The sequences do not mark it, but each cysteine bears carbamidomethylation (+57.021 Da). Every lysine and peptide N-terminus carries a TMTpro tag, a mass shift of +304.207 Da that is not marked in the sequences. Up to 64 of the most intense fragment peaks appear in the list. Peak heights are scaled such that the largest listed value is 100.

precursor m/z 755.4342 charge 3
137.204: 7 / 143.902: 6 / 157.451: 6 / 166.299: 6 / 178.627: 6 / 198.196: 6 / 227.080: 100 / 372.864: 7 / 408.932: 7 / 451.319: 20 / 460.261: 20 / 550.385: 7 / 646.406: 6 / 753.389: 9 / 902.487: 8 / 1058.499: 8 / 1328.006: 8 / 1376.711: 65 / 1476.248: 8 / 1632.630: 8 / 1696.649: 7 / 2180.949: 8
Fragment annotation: {"y1 +K": 451.319, "y2 +V": 550.385, "b5(2+)": 460.261, "b9": 1376.711, "b5-NH3": 902.487}
Best candidate: TLREDWGVDQPLVK 90%
Formula: C90[13C]14H168N22[15N]4O29; Theoretical neutral mass: 2263.2822 Da; Bond coverage: 4 of 13; Precursor neutral mass: 2263.281 Da

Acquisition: Proteins were subjected to digestion with trypsin. Instrument of acquisition: Orbitrap Exploris 480. The peak lists were processed by MaxQuant, which moves fragments of known charge to their 1+ m/z.